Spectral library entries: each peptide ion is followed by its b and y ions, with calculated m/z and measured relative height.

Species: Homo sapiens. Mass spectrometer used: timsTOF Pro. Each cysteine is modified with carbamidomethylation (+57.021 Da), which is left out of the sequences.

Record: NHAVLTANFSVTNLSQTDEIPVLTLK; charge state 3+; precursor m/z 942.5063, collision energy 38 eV
361.245 : 40.9 "y3" / 411.217 : 71.1 "b8^2" /
422.215 : 40.9 "b4" / 474.329 : 60.4 "y4" /
484.751 : 49.0 "b9^2" / 528.267 : 71.1 "b10^2" /
535.299 : 77.8 "b5" / 628.325 : 63.1 "b12^2" /
636.346 : 56.4 "b6" / 670.450 : 100.0 "y6" /
685.347 : 52.3 "b13^2" / 707.383 : 42.9 "b7" /
741.889 : 32.2 "b14^2" / 783.534 : 21.5 "y7" /
785.405 : 82.6 "b15^2" / 821.426 : 47.7 "b8" /
849.434 : 53.7 "b16^2" / 899.958 : 45.0 "b17^2" /
912.576 : 42.3 "y8" / 957.471 : 32.2 "b18^2" /
968.495 : 15.4 "b9" / 1003.046 : 6.0 "y18^2" /
1027.603 : 28.9 "y9" / 1055.527 : 6.0 "b10" /
1078.535 : 40.3 "b20^2" / 1128.651 : 36.9 "y10" /
1343.742 : 34.9 "y12" / 1369.686 : 20.1 "b13" /
1456.826 : 35.6 "y13" / 1482.770 : 28.9 "b14" /
1697.861 : 6.0 "b16"

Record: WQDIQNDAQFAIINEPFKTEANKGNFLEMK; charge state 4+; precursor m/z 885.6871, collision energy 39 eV
315.145 : 60.2 "b2" / 430.172 : 59.3 "b3" /
540.779 : 91.7 "y9^2" / 543.256 : 68.5 "b4" /
667.348 : 70.4 "y5" / 671.315 : 67.6 "b5" /
691.343 : 100.0 "y12^2" / 785.358 : 34.3 "b6" /
838.413 : 66.7 "y7" / 877.451 : 51.9 "y15^2" /
900.385 : 49.1 "b7" / 941.972 : 70.4 "y16^2" /
971.422 : 86.1 "b8" / 998.993 : 50.9 "y17^2" /
1055.536 : 86.1 "y18^2" / 1099.480 : 73.2 "b9" /
1112.078 : 17.6 "y19^2" / 1147.596 : 50.9 "y20^2" /
1285.160 : 72.2 "y22^2"

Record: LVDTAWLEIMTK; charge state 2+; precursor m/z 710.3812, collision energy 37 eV
213.160 : 48.0 "b2" / 248.160 : 41.7 "y2" /
328.187 : 73.2 "b3" / 379.201 : 59.0 "y3" /
429.234 : 48.0 "b4" / 492.285 : 24.4 "y4" /
500.271 : 56.7 "b5" / 621.328 : 100.0 "y5" /
734.412 : 91.4 "y6" / 799.435 : 32.3 "b7" /
920.491 : 44.9 "y7" / 928.477 : 26.8 "b8" /
991.528 : 43.3 "y8" / 1092.576 : 50.4 "y9" /
1207.603 : 24.4 "y10" / 1306.671 : 29.1 "y11"

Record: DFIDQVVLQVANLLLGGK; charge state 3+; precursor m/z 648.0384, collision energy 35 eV
263.103 : 54.6 "b2" / 374.240 : 100.0 "y4" /
376.187 : 47.9 "b3" / 487.324 : 43.7 "y5" /
491.214 : 57.1 "b4" / 600.408 : 78.2 "y6" /
619.272 : 71.4 "b5" / 714.451 : 63.9 "y7" /
785.488 : 61.3 "y8" / 817.409 : 33.6 "b7" /
884.556 : 66.4 "y9" / 930.493 : 68.1 "b8" /
1012.615 : 59.7 "y10" / 1224.767 : 8.4 "y12"

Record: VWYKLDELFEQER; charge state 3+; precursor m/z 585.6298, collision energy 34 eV
432.220 : 59.5 "y3" / 561.263 : 58.6 "y4" /
653.836 : 93.9 "y10^2" / 690.397 : 100.0 "b5" /
708.331 : 75.9 "y5" / 735.367 : 87.9 "y11^2" /
821.415 : 52.6 "y6" / 934.467 : 19.8 "b7" /
950.458 : 31.0 "y7" / 1065.485 : 62.1 "y8" /
1178.569 : 54.3 "y9"

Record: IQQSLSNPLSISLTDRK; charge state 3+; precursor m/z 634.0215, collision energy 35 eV
370.208 : 80.2 "b3" / 457.241 : 59.5 "b4" /
460.264 : 100.0 "y8^2" / 519.289 : 34.2 "y4" /
622.354 : 58.6 "y11^2" / 632.373 : 56.8 "y5" /
657.357 : 76.6 "b6" / 665.870 : 76.6 "y12^2" /
719.405 : 54.1 "y6" / 722.412 : 60.4 "y13^2" /
771.400 : 68.5 "b7" / 829.957 : 82.0 "y15^2" /
832.489 : 73.9 "y7" / 877.476 : 61.3 "b16^2" /
919.521 : 73.9 "y8" / 1032.605 : 27.9 "y9" /
1129.658 : 46.0 "y10"

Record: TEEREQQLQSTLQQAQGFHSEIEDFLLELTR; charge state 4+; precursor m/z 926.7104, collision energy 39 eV
389.251 : 100.0 "y3" / 518.293 : 48.7 "y4" /
571.775 : 88.9 "b9^2" / 732.883 : 66.7 "y12^2" /
744.461 : 40.2 "y6" / 773.342 : 35.9 "b6" /
885.935 : 65.8 "b15^2" / 901.401 : 53.0 "b7" /
967.486 : 70.1 "y16^2" / 1014.485 : 76.1 "b8" /
1067.034 : 61.5 "y18^2" / 1131.063 : 82.9 "y19^2" /
1187.605 : 81.2 "y20^2" / 1229.576 : 52.1 "b10" /
1281.645 : 57.3 "y22^2" / 1464.758 : 35.9 "y12"

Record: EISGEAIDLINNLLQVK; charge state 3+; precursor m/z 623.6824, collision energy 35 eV
246.181 : 83.6 "y2" / 374.240 : 63.3 "y3" /
487.324 : 100.0 "y4" / 587.267 : 47.9 "b6" /
600.408 : 60.2 "y5" / 700.351 : 70.4 "b7" /
714.451 : 92.9 "y6" / 815.378 : 66.3 "b8" /
828.494 : 88.8 "y7" / 928.462 : 29.6 "b9" /
941.578 : 95.9 "y8" / 1041.546 : 38.8 "b10"